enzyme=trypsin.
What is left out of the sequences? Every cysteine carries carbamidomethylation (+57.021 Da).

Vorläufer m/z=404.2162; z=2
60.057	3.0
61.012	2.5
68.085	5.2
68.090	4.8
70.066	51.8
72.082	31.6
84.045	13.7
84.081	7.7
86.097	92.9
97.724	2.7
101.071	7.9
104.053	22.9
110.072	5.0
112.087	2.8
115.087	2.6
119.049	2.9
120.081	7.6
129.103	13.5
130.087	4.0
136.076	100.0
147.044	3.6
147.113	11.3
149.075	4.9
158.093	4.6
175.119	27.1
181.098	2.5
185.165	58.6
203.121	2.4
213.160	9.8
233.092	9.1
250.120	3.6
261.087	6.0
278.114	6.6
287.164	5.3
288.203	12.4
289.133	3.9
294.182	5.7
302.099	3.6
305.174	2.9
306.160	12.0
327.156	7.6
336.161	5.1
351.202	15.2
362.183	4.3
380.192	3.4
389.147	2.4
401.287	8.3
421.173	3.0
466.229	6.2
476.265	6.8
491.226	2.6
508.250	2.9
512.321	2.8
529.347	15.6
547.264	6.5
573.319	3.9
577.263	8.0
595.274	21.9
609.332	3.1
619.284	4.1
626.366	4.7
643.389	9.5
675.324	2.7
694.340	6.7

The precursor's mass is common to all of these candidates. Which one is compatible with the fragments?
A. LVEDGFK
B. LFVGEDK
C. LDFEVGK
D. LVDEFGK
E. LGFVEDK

The answer is A, LVEDGFK. Matched b and y fragment ions: 7 for A, 3 for B, 2 for C, 5 for D and 2 for E.

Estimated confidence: 99%
Annotated peaks: 147.113 (y1) | 294.182 (y2) | 351.202 (y3) | 466.229 (y4) | 595.274 (y5) | 694.340 (y6) | 213.160 (b2) | 129.103 (y1-H2O) | 130.087 (y1-NH3) | 577.263 (y5-H2O) | 289.133 (y5-H2O++) | 185.165 (a2) | 302.099 (internal EDG) | 72.082 (imm(V)) | 84.045 (imm(E-H2O)) | 84.081 (imm(K-NH3)) | 86.097 (imm(L/I)) | 120.081 (imm(F))